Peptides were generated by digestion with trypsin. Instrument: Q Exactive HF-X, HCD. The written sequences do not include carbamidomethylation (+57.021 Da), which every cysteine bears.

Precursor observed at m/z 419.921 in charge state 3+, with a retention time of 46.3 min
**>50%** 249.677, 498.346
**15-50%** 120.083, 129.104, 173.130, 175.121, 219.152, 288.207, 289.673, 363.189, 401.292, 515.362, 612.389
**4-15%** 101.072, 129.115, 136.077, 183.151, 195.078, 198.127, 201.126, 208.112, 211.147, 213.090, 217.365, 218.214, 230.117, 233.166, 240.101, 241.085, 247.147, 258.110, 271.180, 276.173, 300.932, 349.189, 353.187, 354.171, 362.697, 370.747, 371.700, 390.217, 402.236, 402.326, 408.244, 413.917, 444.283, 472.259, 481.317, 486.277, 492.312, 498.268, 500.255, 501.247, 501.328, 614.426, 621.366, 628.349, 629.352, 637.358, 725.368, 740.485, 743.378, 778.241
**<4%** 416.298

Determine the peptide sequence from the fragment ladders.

With m/z 419.921 and charge 3+, the precursor has a neutral mass of 1256.741 Da.

y series, C-terminal residue first, counted from water plus a proton (19.018):
y1 175.121: +156.103 = R
y2 288.207: +113.086 = L/I
y3 401.292: +113.085 = L/I
y4 498.346: +97.054 = P
y5 612.389: +114.043 = N
y6 740.485: +128.096 = K
Whole peptide (MH+) minus the last y ion: 517.26 = a gap (residues unknown)

What the steps support is {517.26}KNPLLR; they leave the rest open. L stands for leucine or isoleucine, which have the same mass.

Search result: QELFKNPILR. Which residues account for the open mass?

- QELF: calculated 517.254, observed 517.26
Total: 1256.724 Da calculated, 1256.741 Da from the precursor.

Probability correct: 0.99
Peaks accounted for:
ion	m/z
y1	175.121
y2	288.207
y3	401.292
y4	498.346
y4 2+	249.677
y5	612.389
y6	740.485
y6 2+	370.747
y7 2+	444.283
b2	258.110
y2-NH3	271.180
y4-NH3	481.317
y8-NH3 2+	492.312
b2-H2O	240.101
b2-NH3	241.085
b3-H2O	353.187
b3-NH3	354.171
b4-H2O	500.255
b5-H2O	628.349
b6-NH3	743.378
b6-H2O 2+	371.700
a1	101.072
a2	230.117
prec-H2O 3+	413.917
int PI-CO	183.151
int PI	211.147
int FK	276.173
int FKN	390.217
imm F	120.083
imm R	129.115